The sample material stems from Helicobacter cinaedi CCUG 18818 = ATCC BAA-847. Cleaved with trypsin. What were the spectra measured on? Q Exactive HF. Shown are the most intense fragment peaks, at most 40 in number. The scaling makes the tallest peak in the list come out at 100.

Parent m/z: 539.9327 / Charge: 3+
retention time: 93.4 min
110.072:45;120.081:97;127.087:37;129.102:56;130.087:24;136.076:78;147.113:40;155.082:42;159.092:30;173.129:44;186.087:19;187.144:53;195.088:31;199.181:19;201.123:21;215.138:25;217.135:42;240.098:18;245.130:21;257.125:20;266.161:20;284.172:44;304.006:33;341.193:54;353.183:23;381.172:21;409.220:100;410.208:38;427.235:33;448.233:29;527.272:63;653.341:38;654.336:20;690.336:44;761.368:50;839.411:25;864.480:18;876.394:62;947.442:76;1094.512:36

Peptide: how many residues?
It has 15 residues.

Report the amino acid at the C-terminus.
Lysine (K).

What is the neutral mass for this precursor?
With 1.00728 as the proton mass, (m/z − 1.00728) × 3 = 1616.776 Da.

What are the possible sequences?
- QGALGPFAN[+0.9840]AYWGHK (99%)

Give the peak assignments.
H immonium 110.072
F immonium 120.081
GP-28 internal 127.087
y(1)-18 129.102
y(1)-17 130.087
Y immonium 136.076
y(1) 147.113
GP internal 155.082
W immonium 159.092
b(2) 186.087
GH internal 195.088
PF-28 internal 217.135
b(3)-17 240.098
PF internal 245.130
b(3) 257.125
y(2)-18 266.161
y(2) 284.172
y(3) 341.193
b(4)-17 353.183
b(5)-18 409.220
b(5)-17 410.208
b(5) 427.235
y(4) 527.272
b(7)-18 653.341
y(5) 690.336
y(6) 761.368
b(9)-18 839.411
y(7) 876.394
y(8) 947.442
y(9) 1094.512

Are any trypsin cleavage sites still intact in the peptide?
No.

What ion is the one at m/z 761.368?
m/z 761.368 is y(6): the last 6 residues (AYWGHK), charge 1+.